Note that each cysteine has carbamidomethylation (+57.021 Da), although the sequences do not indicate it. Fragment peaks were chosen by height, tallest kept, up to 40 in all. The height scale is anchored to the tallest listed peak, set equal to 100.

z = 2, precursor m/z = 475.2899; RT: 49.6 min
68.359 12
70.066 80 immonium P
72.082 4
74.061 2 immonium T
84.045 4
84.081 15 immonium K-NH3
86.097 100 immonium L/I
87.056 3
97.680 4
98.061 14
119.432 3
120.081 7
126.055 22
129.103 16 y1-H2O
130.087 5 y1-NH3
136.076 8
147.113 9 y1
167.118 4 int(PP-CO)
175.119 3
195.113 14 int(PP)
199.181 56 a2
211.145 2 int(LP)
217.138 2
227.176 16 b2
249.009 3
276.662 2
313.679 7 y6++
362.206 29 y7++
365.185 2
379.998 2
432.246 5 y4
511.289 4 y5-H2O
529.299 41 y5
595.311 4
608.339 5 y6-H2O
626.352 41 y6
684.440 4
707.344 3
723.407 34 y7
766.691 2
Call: ILPPPPSTK
Est. probability: 99%
Mods: none
Monoisotopic mass: 948.5644 Da
Explained intensity: 82%
Source protein: Phosphatidylethanolamine-binding protein (LtaPh_3218800, A0A640KQW7)

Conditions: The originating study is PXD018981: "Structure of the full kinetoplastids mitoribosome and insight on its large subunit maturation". The study's record names Leishmania tarentolae and Trypanosoma cruzi cruzi. Protein digestion was performed with trypsin. The peptides were measured on Q Exactive.